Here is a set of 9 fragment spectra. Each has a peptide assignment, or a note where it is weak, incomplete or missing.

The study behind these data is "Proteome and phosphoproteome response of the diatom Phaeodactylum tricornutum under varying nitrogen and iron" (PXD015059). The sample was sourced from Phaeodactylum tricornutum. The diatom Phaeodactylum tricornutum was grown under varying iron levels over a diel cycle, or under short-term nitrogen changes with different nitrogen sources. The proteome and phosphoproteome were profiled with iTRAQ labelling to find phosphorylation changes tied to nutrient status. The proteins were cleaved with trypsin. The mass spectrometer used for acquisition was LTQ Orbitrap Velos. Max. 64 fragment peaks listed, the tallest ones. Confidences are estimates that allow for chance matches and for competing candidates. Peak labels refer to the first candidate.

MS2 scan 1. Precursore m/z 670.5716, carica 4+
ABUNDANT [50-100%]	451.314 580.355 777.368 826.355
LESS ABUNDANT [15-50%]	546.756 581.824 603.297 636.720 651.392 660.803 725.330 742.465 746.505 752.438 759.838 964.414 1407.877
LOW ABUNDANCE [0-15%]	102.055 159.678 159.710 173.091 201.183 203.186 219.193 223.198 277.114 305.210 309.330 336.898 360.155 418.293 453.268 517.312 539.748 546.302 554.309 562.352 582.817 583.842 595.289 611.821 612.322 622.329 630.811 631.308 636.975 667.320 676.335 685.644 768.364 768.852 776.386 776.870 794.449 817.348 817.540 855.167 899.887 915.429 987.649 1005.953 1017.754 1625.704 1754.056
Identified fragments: 451.314 [y1], 580.355 [y2], 651.392 [y3], 752.438 [y4], 546.756 [b6++], 603.297 [b7++], 660.803 [b8++], 725.330 [b9++], 768.852 [b10++], 826.355 [b11++], 899.887 [b12++], 964.414 [b13++], 562.352 [y2-H2O], 794.449 [b4-H3PO4], 554.309 [b7-H3PO4++], 611.821 [b8-H3PO4++], 676.335 [b9-H3PO4++], 759.838 [b10-H2O++], 777.368 [b11-H3PO4++], 817.348 [b11-H2O++], 915.429 [b13-H3PO4++], 173.091 [internal TA], 277.114 [internal FE], 102.055 [imm. E], 305.210 [tag ion], 612.322 [b8-H3PO4++ M+1]
Possible sequences:
  [+304.2054]-RSYT[+79.9663]AELDESDFETAEK[+304.2054] (confidence 0.70)
  [+304.2054]-RS[+79.9663]YTAELDESDFETAEK[+304.2054] (confidence 0.30)
The peaks do not settle the modification site.

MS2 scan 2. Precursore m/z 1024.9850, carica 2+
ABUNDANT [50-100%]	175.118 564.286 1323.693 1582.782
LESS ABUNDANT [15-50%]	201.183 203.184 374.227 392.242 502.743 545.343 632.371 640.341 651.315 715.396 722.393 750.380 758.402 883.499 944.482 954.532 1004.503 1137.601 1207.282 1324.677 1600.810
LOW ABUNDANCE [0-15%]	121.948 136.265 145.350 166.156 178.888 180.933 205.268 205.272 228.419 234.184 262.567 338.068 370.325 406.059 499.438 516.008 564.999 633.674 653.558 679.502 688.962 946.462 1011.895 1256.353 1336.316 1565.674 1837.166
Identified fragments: 175.118 [y1], 545.343 [y5], 632.371 [y6], 392.242 [b1], 564.286 [b3], 651.315 [b4], 750.380 [b5], 883.499 [y9-CH4SO], 954.532 [y10-CH4SO], 1004.503 [b8-H3PO4], 722.393 [a5]
Possible sequences:
  [+304.2054]-SGDSVNS[+79.9663]APAM[+15.9949]SSALVR (confidence 0.95)
PTMs: an iTRAQ 8-plex tag on the N-terminus, phosphorylation on S7 and oxidation on M11
Chemical formula: C73[13C]7H138N24[15N]O33PS
Explained intensity: 38%

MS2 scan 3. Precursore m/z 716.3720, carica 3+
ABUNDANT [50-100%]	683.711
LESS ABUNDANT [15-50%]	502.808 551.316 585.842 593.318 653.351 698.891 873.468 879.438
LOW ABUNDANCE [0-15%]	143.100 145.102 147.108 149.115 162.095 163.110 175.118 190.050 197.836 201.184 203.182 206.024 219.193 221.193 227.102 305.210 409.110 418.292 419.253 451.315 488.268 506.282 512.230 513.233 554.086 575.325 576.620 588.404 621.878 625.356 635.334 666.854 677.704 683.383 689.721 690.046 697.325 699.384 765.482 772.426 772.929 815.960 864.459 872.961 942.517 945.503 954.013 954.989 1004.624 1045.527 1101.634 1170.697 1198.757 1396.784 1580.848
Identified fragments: 175.118 [y1], 765.482 [y4], 502.808 [y7++], 419.253 [b1], 506.282 [b2], 653.351 [b3], 879.438 [b5], 585.842 [y9-H3PO4++], 1396.784 [y11-H3PO4], 698.891 [y11-H3PO4++], 772.426 [y12-H3PO4++], 488.268 [b2-H2O], 635.334 [b3-H2O], 1045.527 [b7-H3PO4], 625.356 [a3], 683.711 [p-H3PO4+++], 227.102 [internal PE], 305.210 [tag ion], 772.929 [y12-H3PO4++ M+1]
Possible sequences:
  [+304.2054]-NSFPEPS[+79.9663]PAATGK[+304.2054]R (confidence 0.99)
PTMs: an iTRAQ 8-plex tag on the N-terminus, phosphorylation on S7 and an iTRAQ 8-plex tag on K13
Chemical formula: C77[13C]14H148N25[15N]2O30P
Explained intensity: 48%

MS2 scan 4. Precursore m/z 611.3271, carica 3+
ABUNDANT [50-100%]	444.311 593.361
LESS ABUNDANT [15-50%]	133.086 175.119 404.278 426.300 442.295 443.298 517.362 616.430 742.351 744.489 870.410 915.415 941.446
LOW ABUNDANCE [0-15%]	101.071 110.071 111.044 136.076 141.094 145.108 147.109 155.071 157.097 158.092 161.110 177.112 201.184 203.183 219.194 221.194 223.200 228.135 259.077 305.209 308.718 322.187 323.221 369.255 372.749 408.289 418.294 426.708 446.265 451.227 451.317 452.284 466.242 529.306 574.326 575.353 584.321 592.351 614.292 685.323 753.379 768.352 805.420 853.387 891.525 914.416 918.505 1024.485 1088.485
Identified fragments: 175.119 [y1], 322.187 [y2], 451.227 [y3], 614.292 [y4], 685.323 [y5], 742.351 [y6], 870.410 [y7], 941.446 [y8], 1088.485 [y9], 404.278 [b1], 517.362 [b2], 616.430 [b3], 744.489 [b4], 891.525 [b5], 158.092 [y1-NH3], 853.387 [y7-NH3], 426.708 [y7-H2O++], 1024.485 [y9-CH4SO], 101.071 [imm. Q], 136.076 [imm. Y]
Possible sequences:
  [+304.2054]-VLVQM[+15.9949]AQGAYEFR (confidence 0.99)
PTMs: an iTRAQ 8-plex tag on the N-terminus and oxidation on M5
Chemical formula: C75[13C]7H130N21[15N]O23S
Explained intensity: 38%

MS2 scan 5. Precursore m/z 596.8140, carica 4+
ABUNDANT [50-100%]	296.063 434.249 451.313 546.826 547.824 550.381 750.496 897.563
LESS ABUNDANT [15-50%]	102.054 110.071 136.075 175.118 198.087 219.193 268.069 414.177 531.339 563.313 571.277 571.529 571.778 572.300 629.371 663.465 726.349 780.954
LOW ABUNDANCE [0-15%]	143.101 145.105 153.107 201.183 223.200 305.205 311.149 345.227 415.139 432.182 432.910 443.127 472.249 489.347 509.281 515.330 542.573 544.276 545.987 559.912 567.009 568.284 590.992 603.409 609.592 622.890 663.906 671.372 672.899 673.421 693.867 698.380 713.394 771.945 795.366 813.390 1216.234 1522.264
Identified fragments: 175.118 [y1], 345.227 [y3], 515.330 [y5], 629.371 [y6], 531.339 [y7++], 671.372 [y9++], 434.249 [b1], 726.349 [b3], 813.390 [b4], 713.394 [y10-NH3++], 780.954 [y12-H3PO4++], 698.380 [a3], 102.054 [imm. E], 136.075 [imm. Y]
Possible sequences:
  [+304.2054]-EYESETS[+79.9663]LK[+304.2054]NGLAVR (confidence 0.60)
  [+304.2054]-EYESET[+79.9663]SLK[+304.2054]NGLAVR (confidence 0.35)
The peaks do not settle the modification site.

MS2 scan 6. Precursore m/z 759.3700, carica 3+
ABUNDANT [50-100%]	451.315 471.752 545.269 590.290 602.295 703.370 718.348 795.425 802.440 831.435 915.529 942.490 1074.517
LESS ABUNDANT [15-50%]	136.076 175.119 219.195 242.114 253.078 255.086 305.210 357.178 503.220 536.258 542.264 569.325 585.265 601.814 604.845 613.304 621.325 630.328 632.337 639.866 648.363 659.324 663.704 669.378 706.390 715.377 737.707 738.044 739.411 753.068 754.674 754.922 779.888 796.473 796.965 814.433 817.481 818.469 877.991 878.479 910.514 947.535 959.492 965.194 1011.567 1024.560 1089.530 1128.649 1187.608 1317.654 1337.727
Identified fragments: 175.119 [y1], 590.290 [y5], 718.348 [y6], 831.435 [y7], 959.492 [y8], 1074.517 [y9], 1187.608 [y10], 648.363 [b5], 795.425 [b6], 942.490 [b7], 1089.530 [b8], 1317.654 [b10], 738.044 [p-CH4SO+++], 357.178 [internal LDQ]
Possible sequences:
  [+304.2054]-GAGGTFFM[+15.9949]LDQLQSDNVR (confidence 0.90)
PTMs: an iTRAQ 8-plex tag on the N-terminus and oxidation on M8
Chemical formula: C91[13C]7H154N27[15N]O32S
Explained intensity: 29%

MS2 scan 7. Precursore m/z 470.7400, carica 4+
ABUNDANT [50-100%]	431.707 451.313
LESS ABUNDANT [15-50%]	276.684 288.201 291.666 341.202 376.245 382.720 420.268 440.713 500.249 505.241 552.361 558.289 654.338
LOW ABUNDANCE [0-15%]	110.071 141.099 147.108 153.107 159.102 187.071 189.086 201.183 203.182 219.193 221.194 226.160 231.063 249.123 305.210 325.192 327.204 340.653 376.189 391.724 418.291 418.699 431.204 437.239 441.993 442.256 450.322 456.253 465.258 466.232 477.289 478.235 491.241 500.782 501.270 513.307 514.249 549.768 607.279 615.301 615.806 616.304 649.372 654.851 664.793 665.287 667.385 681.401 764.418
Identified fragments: 451.313 [y1], 226.160 [y1++], 552.361 [y2], 276.684 [y2++], 667.385 [y3], 376.245 [b1], 513.307 [b2], 340.653 [b3++], 440.713 [b5++], 514.249 [b6++], 549.768 [b7++], 607.279 [b8++], 664.793 [b9++], 649.372 [y3-H2O], 325.192 [y3-H2O++], 764.418 [y4-H2O], 291.666 [b3-H3PO4++], 681.401 [b4-H3PO4], 341.202 [b4-H3PO4++], 391.724 [b5-H3PO4++], 431.707 [b5-H2O++], 465.258 [b6-H3PO4++], 505.241 [b6-H2O++], 500.782 [b7-H3PO4++], 558.289 [b8-H3PO4++], 615.806 [b9-H3PO4++], 466.232 [p-H2O++++], 187.071 [internal AD], 249.123 [internal TF], 110.071 [imm. H], 305.210 [tag ion], 616.304 [b9-H3PO4++ M+1]
Possible sequences:
  [+304.2054]-AHS[+79.9663]VTFADDTK[+304.2054] (confidence 0.99)
PTMs: an iTRAQ 8-plex tag on the N-terminus, phosphorylation on S3 and an iTRAQ 8-plex tag on K11
Chemical formula: C65[13C]14H127N20[15N]2O28P
Explained intensity: 65%

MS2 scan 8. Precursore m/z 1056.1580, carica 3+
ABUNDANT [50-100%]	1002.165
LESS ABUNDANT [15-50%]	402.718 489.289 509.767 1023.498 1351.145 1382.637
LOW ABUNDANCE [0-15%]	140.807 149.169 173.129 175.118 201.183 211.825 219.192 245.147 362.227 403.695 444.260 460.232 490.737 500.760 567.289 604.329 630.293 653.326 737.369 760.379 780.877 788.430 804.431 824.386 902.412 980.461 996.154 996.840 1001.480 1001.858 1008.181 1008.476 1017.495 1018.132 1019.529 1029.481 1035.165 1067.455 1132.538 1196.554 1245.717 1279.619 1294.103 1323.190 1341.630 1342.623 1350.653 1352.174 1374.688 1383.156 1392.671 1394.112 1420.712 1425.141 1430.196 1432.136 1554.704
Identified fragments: 175.118 [y1], 489.289 [y4], 245.147 [y4++], 804.431 [y7], 402.718 [y7++], 460.232 [y8++], 509.767 [y9++], 567.289 [y10++], 653.326 [y12++], 362.227 [b1], 824.386 [b7], 980.461 [b9], 1196.554 [b11], 500.760 [y9-H2O++], 1554.704 [y14-NH3], 737.369 [y14-H3PO4++], 780.877 [y15-H3PO4++], 1001.480 [y19-H3PO4++], 1394.112 [y28-H2O++], 1023.498 [p-H3PO4+++]
Possible sequences:
  [+304.2054]-GGGGGSM[+15.9949]VGSEIAQSVS[+79.9663]TADVDTVDASRR (confidence 0.50)
  [+304.2054]-GGGGGSM[+15.9949]VGSEIAQS[+79.9663]VSTADVDTVDASRR (confidence 0.40)
The peaks do not settle the modification site.

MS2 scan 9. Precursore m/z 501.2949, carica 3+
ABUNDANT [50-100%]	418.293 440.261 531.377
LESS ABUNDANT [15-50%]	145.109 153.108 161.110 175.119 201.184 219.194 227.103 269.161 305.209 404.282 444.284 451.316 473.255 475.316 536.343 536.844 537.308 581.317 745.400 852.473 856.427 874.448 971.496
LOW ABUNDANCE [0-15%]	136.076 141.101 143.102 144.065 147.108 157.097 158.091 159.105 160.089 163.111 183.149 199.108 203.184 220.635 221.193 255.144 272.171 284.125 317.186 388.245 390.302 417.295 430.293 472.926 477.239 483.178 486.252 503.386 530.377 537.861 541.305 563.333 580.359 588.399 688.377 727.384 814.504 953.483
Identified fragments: 175.119 [y1], 272.171 [y2], 440.261 [y4], 220.635 [y4++], 541.305 [y5], 688.377 [y6], 745.400 [y7], 874.448 [y8], 971.496 [y9], 486.252 [y9++], 418.293 [b1], 531.377 [b2], 814.504 [b5], 158.091 [y1-NH3], 255.144 [y2-NH3], 727.384 [y7-H2O], 856.427 [y8-H2O], 953.483 [y9-H2O], 477.239 [y9-H2O++], 390.302 [a1], 503.386 [a2], 199.108 [internal TP], 227.103 [internal PE], 284.125 [internal PEG]
Possible sequences:
  [+304.2054]-LLPEGFTPAPR (confidence 0.99)
PTMs: an iTRAQ 8-plex tag on the N-terminus
Chemical formula: C63[13C]7H112N17[15N]O18
Explained intensity: 46%